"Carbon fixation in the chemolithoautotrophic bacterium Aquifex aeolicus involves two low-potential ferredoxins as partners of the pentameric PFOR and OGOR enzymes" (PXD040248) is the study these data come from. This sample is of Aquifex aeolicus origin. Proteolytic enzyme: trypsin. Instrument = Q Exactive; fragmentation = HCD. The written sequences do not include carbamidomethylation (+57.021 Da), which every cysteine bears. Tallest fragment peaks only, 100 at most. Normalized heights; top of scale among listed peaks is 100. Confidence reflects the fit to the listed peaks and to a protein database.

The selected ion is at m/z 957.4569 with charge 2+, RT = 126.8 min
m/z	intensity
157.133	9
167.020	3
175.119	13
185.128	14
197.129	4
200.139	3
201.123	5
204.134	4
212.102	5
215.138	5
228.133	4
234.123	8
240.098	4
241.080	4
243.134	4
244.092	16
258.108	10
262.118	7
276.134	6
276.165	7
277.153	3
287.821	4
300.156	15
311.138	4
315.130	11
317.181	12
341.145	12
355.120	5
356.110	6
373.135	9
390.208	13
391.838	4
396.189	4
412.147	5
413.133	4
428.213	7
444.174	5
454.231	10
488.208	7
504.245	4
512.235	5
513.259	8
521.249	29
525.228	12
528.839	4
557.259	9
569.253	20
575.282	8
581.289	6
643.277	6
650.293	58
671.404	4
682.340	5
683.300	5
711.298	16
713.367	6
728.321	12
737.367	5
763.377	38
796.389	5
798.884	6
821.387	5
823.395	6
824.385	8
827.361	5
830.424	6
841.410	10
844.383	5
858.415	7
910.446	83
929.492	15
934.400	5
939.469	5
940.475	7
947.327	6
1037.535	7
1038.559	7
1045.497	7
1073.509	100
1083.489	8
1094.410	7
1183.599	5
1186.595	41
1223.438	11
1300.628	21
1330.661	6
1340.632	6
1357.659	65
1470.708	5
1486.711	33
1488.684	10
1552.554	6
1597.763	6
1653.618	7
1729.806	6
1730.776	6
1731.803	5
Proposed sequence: IADQEGNLYFIEMNTR
Match confidence: 99%
Mods: none
Chemical formula: C83H128N22O28S
Intensity explained: 64%
Backbone bonds with an ion: 14 of 15
Protein's organism: Aquifex aeolicus
Neutral mass: 1912.899 Da
Stretches of unproven order: I1-A2
Matched peaks: 157.133 = a2, 175.119 = y1, 185.128 = b2, 200.139 = internal NL-CO, 215.138 = internal IE-CO, 228.133 = internal NL, 240.098 = internal QE-H2O, 243.134 = internal IE, 244.092 = internal DQ, 258.108 = internal QE, 276.165 = y2, 277.153 = internal LY, 300.156 = b3, 311.138 = internal YF, 315.130 = internal ADQ, 373.135 = internal DQE, 390.208 = y3, 428.213 = b4, 444.174 = internal ADQE, 521.249 = y4, 557.259 = b5, 650.293 = y5, 711.298 = b7-NH3, 728.321 = b7, 763.377 = y6, 798.884 = y13-H2O++, 823.395 = b8-H2O, 824.385 = b8-NH3, 841.410 = b8, 910.446 = y7, 1073.509 = y8, 1186.595 = y9, 1300.628 = y10, 1340.632 = y11-NH3, 1357.659 = y11, 1486.711 = y12, 1729.806 = y14